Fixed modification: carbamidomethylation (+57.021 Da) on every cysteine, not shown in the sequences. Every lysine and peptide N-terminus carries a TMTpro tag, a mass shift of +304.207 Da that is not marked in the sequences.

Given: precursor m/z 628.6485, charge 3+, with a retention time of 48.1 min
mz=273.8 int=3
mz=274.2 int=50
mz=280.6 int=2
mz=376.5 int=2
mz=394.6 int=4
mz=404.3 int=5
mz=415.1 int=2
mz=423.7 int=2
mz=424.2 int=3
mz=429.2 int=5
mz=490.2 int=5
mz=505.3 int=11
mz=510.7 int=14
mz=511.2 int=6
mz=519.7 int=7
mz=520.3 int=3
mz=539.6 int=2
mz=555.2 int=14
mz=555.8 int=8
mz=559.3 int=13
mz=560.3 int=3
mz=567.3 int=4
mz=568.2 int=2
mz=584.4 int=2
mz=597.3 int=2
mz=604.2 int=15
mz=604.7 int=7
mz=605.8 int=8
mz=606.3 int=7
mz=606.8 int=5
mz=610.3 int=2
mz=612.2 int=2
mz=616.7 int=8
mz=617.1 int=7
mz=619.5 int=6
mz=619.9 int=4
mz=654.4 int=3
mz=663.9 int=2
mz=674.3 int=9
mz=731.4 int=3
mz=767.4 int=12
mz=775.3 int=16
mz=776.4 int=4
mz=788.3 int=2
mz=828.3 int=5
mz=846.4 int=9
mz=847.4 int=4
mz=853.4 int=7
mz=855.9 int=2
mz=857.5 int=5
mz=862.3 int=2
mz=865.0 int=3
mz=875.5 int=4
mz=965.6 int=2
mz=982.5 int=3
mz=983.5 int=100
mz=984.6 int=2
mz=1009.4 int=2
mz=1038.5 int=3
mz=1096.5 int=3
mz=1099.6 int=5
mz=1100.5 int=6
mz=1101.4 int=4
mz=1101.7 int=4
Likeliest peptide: TVPEGSYATDPEGTR (prob. 99%)
Monoisotopic mass: 1882.9233 Da
Precursor error: +0.2 ppm
Explained intensity: 31%
Protein's organism: Streptomyces formicae
Specificity: one end was not made by the enzyme
Order taken from the database: T1-E4, P11-R15
What each peak is:
- 505.3: b2 or y9++
- 510.7: b7-H2O++
- 519.7: b7++
- 555.2: b8++
- 559.3: y5
- 560.3: y5 isotope
- 605.8: b9++
- 674.3: y6
- 731.4: b4
- 767.4: b12-H2O++
- 775.3: y7
- 788.3: b5
- 828.3: y8-H2O
- 846.4: y8
- 847.4: y8 isotope
- 857.5: b6-H2O
- 875.5: b6
- 1009.4: y9
- 1038.5: b7
- 1096.5: y10

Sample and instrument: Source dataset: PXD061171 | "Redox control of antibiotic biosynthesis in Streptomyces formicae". In terms of species, the sample is from Streptomyces formicae. The proteins had been digested by trypsin. How were the spectra acquired? On Orbitrap Eclipse, using CID. Fragment tolerance: 0.5 m/z.